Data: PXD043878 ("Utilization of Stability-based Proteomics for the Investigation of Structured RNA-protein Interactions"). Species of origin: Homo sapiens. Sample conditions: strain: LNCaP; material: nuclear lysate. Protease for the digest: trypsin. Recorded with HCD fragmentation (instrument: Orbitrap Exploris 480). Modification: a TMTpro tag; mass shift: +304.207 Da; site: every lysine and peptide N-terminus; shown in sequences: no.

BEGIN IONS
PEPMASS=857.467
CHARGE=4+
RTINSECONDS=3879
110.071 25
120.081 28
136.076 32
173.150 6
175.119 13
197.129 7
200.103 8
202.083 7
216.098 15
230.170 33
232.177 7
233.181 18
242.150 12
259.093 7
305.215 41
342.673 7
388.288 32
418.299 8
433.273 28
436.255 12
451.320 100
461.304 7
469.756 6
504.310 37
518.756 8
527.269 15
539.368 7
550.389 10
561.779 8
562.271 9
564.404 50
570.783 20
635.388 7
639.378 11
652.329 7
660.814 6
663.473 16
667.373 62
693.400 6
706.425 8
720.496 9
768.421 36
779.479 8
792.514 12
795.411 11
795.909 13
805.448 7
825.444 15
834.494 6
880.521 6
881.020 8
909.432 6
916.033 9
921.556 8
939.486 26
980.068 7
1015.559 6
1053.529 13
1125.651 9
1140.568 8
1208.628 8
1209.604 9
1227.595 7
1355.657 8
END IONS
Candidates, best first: {"QAYTGNNSSQIQAAMKGFEEVIK": "near certain, 99%"}
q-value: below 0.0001
Species: Homo sapiens
Residues whose order the peaks leave open: A14-M15, G17-F18
Fragment annotation:
ion	m/z
imm(F)	120.081
imm(Y)	136.076
int QA	200.103
int NS	202.083
int SQ	216.098
int QI	242.150
int EE	259.093
tag ion	305.215
b1	433.273
y1	451.320
b2	504.310
y2	564.404
int AMK	635.388
a3	639.378
y3	663.473
b3	667.373
int AAMK	706.425
b4	768.421
y8^2	779.479
y4	792.514
b5	825.444
y10^2	880.521
y10^2 M+1	881.020
y11^2	916.033
y5	921.556
b6	939.486
y12^2	980.068
b7	1053.529
y7	1125.651
b8	1140.568
b9	1227.595
b10	1355.657